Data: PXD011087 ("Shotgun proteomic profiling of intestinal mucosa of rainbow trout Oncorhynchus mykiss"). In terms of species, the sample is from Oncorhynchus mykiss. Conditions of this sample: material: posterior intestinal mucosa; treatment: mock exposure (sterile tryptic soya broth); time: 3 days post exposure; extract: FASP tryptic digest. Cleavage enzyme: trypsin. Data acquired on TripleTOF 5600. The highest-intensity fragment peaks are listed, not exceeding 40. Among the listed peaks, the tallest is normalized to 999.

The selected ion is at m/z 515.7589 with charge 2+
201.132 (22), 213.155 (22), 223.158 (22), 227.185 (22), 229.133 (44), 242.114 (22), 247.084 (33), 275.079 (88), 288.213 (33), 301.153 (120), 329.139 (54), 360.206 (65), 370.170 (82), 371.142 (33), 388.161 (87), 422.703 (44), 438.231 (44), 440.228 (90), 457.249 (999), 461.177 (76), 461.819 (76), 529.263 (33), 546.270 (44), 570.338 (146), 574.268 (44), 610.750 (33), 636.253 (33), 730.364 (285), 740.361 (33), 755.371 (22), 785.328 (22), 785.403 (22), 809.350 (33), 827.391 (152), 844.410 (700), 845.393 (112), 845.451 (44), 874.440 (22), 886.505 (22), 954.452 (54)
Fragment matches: 360.206 (y3+); 457.249 (y4+); 229.133 (y4++); 570.338 (y5+); 730.364 (y6+); 844.410 (y7+); 422.703 (y7++); 301.153 (b3+); 461.177 (b4+); 574.268 (b5+); 440.228 (y4-NH3+); 827.391 (y7-NH3+); 546.270 (a5+); 247.084 (int NC(+57.02)-CO); 275.079 (int NC(+57.02))
Proposed sequence: SVNC(+57.02)LPGQR
Reliability: 99%
Modifications: carbamidomethylation on C4; Chemical formula: C41H71N15O14S; Calculated mass: 1029.5026 Da; Protein: Talin 1 (tln1, A0A8C7W056); Position in protein: 1232-1240; Organism: Oncorhynchus mykiss; Residues whose order the peaks leave open: S1-V2, G7-R9